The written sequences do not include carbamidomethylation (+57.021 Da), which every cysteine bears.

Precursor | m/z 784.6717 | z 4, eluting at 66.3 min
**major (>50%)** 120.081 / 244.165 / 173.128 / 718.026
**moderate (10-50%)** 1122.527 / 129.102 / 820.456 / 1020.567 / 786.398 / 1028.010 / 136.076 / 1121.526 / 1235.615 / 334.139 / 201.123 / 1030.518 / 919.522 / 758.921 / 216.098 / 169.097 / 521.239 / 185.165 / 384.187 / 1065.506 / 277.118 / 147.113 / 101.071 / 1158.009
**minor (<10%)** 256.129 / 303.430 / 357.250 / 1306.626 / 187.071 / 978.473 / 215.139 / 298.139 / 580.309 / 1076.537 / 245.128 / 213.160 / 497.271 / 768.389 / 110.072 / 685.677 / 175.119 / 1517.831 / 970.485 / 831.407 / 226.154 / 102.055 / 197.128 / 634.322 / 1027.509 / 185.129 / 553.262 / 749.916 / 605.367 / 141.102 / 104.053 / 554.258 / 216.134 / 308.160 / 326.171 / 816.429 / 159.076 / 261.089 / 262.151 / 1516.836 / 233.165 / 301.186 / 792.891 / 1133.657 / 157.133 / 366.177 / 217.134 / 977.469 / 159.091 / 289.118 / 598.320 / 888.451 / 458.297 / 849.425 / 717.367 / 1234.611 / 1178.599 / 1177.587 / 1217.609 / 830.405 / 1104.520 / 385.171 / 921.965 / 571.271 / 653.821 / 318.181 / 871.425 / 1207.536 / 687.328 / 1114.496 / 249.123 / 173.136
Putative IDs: {"SKPEASSVPFFEITVPASQLTVSQFTLPK": 0.99}
PTMs: none | Elemental formula: C145H227N33O44 | Share of listed intensity explained: 45% | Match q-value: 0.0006
Peak annotations:
101.071: imm Q
102.055: imm E
120.081: imm F
129.102: y1-H2O
147.113: y1
216.134: b2
226.154: y2-H2O
244.165: y2
256.129: internal PAS
298.139: internal PEA
357.250: y3
384.187: internal PASQ
385.171: internal PEAS
458.297: y4
497.271: internal PASQL
521.239: internal PFFE
571.271: internal PEASSV
598.320: internal PASQLT
605.367: y5
634.322: internal PFFEI
653.821: b12²⁺
687.328: b7
749.916: y14-H2O²⁺
758.921: y14²⁺
768.389: b8-H2O
786.398: b8
820.456: y7
919.522: y8
1020.567: y9
1030.518: b10
1133.657: y10
1177.587: b11
1178.599: b11+i
1306.626: b12
1516.836: y14
1517.831: y14+i

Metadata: Digested with trypsin. Note that the instrument was Q Exactive HF-X.